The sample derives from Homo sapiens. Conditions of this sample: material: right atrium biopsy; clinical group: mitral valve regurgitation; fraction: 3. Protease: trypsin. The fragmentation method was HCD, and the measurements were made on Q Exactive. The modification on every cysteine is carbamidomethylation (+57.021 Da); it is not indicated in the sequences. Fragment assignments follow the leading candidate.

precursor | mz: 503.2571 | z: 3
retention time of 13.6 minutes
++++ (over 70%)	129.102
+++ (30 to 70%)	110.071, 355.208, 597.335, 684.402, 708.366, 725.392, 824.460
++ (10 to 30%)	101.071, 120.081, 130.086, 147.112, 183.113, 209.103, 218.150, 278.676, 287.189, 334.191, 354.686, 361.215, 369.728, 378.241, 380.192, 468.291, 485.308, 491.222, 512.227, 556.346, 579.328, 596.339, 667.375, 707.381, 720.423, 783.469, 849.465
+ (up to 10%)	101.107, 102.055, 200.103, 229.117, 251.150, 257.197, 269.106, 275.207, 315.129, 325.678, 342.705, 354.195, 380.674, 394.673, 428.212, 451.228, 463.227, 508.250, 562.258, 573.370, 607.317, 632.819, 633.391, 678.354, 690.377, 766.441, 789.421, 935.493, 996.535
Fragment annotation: 147.112 y1 +K; 275.207 y2 +K; 633.391 y6; 720.423 y7 +S; 849.465 y8 +E; 996.535 y9 +F; 632.819 y11^2 +MH; 512.227 b4; 394.673 b6^2 +FE; 129.102 y1-18; 130.086 y1-17; 101.107 Imm-K; 102.055 Imm-E; 110.071 Imm-H; 120.081 Imm-F
Top candidate: DKMHFESGSTLKK
Confidence: 99%
Also possible: nothing close
Modifications: none
Calculated monoisotopic mass: 1506.7501 Da
Precursor mass error: -0.4 ppm
Explained intensity: 28%
Bond coverage: 7 of 12
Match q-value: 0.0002
Protein's organism: Homo sapiens
Neutral mass: 1506.749 Da
Order taken from the database: D1-K2, M3-H4, G8-L11
Apparently also in the isolation window: KKLDAQVQELHAK (3+, m/z 503.29): 218.150 y2; 257.197 b2; 355.208 y3; 468.291 y4; 485.308 b4; 556.346 b5; 597.335 y5; 684.402 b6; 725.392 y6; 783.469 b7; 824.460 y7